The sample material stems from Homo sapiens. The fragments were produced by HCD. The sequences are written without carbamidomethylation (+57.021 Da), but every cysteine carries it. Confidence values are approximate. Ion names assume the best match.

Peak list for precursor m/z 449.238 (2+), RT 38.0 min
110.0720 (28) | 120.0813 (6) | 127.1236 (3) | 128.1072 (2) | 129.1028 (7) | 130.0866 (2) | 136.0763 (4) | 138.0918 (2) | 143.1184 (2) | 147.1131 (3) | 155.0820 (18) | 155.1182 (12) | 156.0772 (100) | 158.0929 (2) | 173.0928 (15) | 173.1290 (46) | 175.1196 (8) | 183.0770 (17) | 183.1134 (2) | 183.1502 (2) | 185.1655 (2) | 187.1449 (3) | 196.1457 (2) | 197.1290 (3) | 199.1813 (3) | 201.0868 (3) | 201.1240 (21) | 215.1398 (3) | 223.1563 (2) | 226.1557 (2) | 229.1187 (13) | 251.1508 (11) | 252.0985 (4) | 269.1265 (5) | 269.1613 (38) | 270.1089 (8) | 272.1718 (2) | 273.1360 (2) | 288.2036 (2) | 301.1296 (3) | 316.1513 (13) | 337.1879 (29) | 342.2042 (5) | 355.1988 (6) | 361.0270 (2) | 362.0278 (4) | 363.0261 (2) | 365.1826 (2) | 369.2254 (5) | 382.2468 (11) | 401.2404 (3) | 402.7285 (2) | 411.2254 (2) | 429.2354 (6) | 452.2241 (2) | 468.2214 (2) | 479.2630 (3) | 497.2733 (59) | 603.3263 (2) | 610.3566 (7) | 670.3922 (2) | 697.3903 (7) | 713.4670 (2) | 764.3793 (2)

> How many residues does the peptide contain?
Peptide length = 8 residues.

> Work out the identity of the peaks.
156.0772 -> y1 +H, 269.1613 -> y2 +L, 382.2468 -> y3 +I, 497.2733 -> y4 +D, 610.3566 -> y5 +I, 697.3903 -> y6 +S, 201.0868 -> b2 +EA, 251.1508 -> y2-H2O, 479.2630 -> y4-H2O, 183.0770 -> b2-H2O, 270.1089 -> b3-H2O, 173.0928 -> a2, 173.1290 -> int. SI-CO, 183.1134 -> int. SI-H2O, 201.1240 -> int. SI, 229.1187 -> int. ID, 316.1513 -> int. SID, 342.2042 -> int. IDI, 429.2354 -> int. SIDI, 110.0720 -> immonium H

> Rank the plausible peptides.
EASIDILH, confident